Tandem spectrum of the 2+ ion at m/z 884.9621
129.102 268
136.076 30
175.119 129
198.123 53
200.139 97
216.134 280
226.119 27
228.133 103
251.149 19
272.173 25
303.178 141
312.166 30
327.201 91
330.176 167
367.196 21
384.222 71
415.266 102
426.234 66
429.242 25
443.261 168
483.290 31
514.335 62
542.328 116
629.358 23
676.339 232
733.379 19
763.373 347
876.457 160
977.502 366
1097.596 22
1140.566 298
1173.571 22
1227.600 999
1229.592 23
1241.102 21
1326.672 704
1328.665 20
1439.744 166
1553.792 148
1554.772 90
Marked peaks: {"175.119": "y1+", "303.178": "y2+", "676.339": "y5+", "763.373": "y6+", "876.457": "y7+", "977.502": "y8+", "1140.566": "y9+", "1227.600": "y10+", "1326.672": "y11+", "1439.744": "y12+", "1553.792": "y13+", "216.134": "b2+", "330.176": "b3+", "443.261": "b4+", "542.328": "b5+", "629.358": "b6+", "198.123": "b2-H2O+", "312.166": "b3-H2O+", "426.234": "b4-NH3+", "415.266": "a4+", "514.335": "a5+", "200.139": "int(NI-CO)", "228.133": "int(NI)", "327.201": "int(NIV)", "136.076": "imm(Y)"}
Possible sequences:
1) SKNIVSYTLSPFEQR (very strong)
Formula: C79H125N21O25
Calculated mass: 1767.9155 Da
Mass error: -3.3 ppm
Cleavages seen: 11 of 14
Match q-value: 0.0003
Organism: Nematostella vectensis
Neutral mass: 1767.910 Da

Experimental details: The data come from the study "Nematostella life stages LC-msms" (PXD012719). Species sampled: Nematostella vectensis. Proteolytic enzyme: trypsin. The data come from Q Exactive. Processing: isotope clusters collapsed and converted to charge 1; other peaks left as measured.